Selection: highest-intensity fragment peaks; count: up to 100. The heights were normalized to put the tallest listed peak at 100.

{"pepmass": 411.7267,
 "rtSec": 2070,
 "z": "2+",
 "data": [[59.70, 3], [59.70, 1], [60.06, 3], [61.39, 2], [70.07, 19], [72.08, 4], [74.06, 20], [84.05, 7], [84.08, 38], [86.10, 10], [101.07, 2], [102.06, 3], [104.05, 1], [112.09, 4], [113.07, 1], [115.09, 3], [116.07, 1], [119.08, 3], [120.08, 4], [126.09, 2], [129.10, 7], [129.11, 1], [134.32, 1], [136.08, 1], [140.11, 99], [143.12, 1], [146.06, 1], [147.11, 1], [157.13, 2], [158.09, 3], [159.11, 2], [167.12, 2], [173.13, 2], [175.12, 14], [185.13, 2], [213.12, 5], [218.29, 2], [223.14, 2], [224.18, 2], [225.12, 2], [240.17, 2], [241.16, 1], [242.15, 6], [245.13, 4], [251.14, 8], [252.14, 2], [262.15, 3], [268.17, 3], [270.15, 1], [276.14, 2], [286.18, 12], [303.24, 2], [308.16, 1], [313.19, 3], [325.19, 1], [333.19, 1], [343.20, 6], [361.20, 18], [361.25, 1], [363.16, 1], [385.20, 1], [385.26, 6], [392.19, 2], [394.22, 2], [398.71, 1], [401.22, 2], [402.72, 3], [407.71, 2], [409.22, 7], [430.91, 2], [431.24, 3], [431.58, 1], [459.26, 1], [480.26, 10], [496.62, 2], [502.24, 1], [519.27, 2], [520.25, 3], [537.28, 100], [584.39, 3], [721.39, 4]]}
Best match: TK[+56.0262]GAFSR
Confidence in the match: 90%
Alternative assignments: none found
Explained intensity: 45%
Backbone bonds with an ion: 6 of 6
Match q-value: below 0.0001
Measured neutral mass: 821.439 Da
Peak labels: 74.06 a1, 112.09 immonium R-NH3, 120.08 immonium F, 129.11 immonium R, 158.09 y1-NH3, 175.12 y1, 242.15 int K[+56.0262]G, 245.13 y2-NH3, 262.15 y2, 268.17 b2-H2O, 276.14 int GAF, 286.18 b2, 313.19 int K[+56.0262]GA, 325.19 b3-H2O, 343.20 b3, 361.20 y6 2+, 363.16 int GAFS, 392.19 y3-NH3, 402.72 precursor-H2O 2+, 409.22 y3, 480.26 y4, 519.27 y5-H2O, 520.25 y5-NH3, 537.28 y5, 721.39 y6

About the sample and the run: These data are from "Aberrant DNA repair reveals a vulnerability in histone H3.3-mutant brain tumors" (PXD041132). Species of origin: Homo sapiens. Experimental condition: strain: U2OS; material: cells (histone gel bands from total extract). Enzymatic digestion was performed using trypsin. Fragmentation by HCD; spectra measured on Q Exactive HF.